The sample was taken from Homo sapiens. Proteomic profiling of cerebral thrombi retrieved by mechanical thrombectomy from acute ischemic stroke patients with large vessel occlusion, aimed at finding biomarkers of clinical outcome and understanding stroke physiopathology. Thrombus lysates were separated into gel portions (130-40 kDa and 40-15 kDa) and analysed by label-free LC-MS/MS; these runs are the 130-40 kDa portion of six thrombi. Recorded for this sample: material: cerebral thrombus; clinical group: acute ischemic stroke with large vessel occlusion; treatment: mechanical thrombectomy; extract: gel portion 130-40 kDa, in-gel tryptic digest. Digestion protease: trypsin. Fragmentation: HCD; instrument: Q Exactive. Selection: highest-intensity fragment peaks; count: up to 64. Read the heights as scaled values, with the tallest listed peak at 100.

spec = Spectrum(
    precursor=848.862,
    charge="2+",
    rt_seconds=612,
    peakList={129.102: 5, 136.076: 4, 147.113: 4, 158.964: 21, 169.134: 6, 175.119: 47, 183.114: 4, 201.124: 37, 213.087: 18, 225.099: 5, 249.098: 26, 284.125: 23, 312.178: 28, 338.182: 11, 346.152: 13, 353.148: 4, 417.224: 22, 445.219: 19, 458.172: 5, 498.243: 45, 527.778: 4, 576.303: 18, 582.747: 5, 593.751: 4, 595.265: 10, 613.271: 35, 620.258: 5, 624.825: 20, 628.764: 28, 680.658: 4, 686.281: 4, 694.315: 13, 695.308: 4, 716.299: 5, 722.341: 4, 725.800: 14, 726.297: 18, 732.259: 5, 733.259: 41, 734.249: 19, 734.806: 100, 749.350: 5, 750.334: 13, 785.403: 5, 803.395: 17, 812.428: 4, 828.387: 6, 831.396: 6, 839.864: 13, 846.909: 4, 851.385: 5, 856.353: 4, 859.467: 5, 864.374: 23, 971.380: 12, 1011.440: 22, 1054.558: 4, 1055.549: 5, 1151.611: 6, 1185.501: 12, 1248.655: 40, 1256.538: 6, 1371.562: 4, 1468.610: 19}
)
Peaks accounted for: 175.119: y1 | 201.124: a2 | 213.087: internal PD | 284.125: internal PDA | 312.178: y2 | 458.172: internal PDAC[+71.0371] | 498.243: y4 | 595.265: y5-H2O | 613.271: y5 | 620.258: y10-NH3^2+ | 628.764: b11^2+ | 686.281: b6 | 725.800: y12-H2O^2+ | 726.297: y12-NH3^2+ | 734.806: y12^2+ | 750.334: y6 | 839.864: parent-H2O^2+ | 864.374: y7 | 1011.440: y8 | 1185.501: y9 | 1256.538: y10 | 1371.562: y11 | 1468.610: y12
What it could be:
- EVPDAC[+71.0371]FNHN[+0.9840]GEHR (99%)
Mods: propionamide on C6 and deamidation on N10
Chemical formula: C70H101N23O25S
Monoisotopic mass: 1695.7060 Da
Matched intensity: 56%
Bond coverage: 12 of 13
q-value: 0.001
Protein: Thrombospondin-1 (THBS1, P07996)
Residues: 594-607
Order not shown by the fragments: E1-V2